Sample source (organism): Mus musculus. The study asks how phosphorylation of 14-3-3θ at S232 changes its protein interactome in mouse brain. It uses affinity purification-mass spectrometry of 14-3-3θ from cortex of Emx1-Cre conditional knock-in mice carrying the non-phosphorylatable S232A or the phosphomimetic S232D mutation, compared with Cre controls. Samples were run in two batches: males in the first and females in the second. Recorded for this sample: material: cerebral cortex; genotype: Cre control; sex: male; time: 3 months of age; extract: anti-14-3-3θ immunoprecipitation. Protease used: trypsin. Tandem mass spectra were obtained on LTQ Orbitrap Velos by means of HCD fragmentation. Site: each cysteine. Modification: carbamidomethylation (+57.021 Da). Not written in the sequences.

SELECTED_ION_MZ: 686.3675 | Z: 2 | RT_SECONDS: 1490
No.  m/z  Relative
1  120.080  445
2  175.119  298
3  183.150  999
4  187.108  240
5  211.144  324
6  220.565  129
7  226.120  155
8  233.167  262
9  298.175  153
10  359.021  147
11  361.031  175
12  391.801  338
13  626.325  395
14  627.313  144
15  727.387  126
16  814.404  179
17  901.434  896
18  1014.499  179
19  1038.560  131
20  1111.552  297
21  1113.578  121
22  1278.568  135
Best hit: FLPISSTPQPER
Reliability: 99%
Other possibilities: n/a
Modifications: none; Intensity explained: 75%; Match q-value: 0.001; Neutral mass: 1370.720 Da; Residues whose order the peaks leave open: F1-L2, P8-E11
Identified fragments: F immonium = 120.080, y1 = 175.119, internal LP-CO = 183.150, internal LP = 211.144, internal PQ = 226.120, a2 = 233.167, internal PIS = 298.175, y5 = 626.325, y6 = 727.387, y7 = 814.404, y8 = 901.434, y9 = 1014.499, y10 = 1111.552